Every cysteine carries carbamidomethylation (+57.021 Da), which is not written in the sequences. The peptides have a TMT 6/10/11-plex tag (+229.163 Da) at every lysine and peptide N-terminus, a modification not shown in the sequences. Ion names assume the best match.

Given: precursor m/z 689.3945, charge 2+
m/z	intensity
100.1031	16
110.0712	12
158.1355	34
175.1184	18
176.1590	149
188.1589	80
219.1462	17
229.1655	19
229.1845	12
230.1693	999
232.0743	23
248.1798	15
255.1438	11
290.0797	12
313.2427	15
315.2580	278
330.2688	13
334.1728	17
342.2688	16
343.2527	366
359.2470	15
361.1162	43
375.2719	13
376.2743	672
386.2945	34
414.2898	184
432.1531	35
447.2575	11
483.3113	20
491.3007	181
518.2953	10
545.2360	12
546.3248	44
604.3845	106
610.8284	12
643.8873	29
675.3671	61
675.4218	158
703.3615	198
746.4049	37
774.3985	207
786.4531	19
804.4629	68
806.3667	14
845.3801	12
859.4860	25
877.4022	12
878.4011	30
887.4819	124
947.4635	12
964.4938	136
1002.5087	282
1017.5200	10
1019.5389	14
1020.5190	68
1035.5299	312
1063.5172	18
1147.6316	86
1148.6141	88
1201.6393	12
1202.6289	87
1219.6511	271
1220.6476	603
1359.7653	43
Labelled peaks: {"cleaved tag": 230.1693, "internal AC": 232.0743, "internal CE": 290.0797, "a1": 315.2580, "b1": 343.2527, "y1-17": 359.2470, "internal ACE": 361.1162, "y1": 376.2743, "a2": 386.2945, "b2": 414.2898, "internal ACEA": 432.1531, "y2": 491.3007, "a3": 546.3248, "y3": 604.3845, "a4": 675.3671, "y4": 675.4218, "b4": 703.3615, "a5": 746.4049, "b5": 774.3985, "y5-18": 786.4531, "y5": 804.4629, "a6": 859.4860, "b6": 887.4819, "y6-17": 947.4635, "y6": 964.4938, "b7": 1002.5087, "y7-18": 1017.5200, "y7": 1035.5299}
Match: IACEAIDK [near certain, 99%]
Theoretical neutral mass: 1376.7739 Da
Precursor mass error: +0.4 ppm
Cleavages seen: 7 of 7
Source protein: Peptidase M20 domain-containing protein 2 (NEMVEDRAFT_v1g132910, A7SUT4)
Position in protein: 10-17

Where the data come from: Sample: Nematostella vectensis. Digestion was done with trypsin. These spectra were measured on Q Exactive.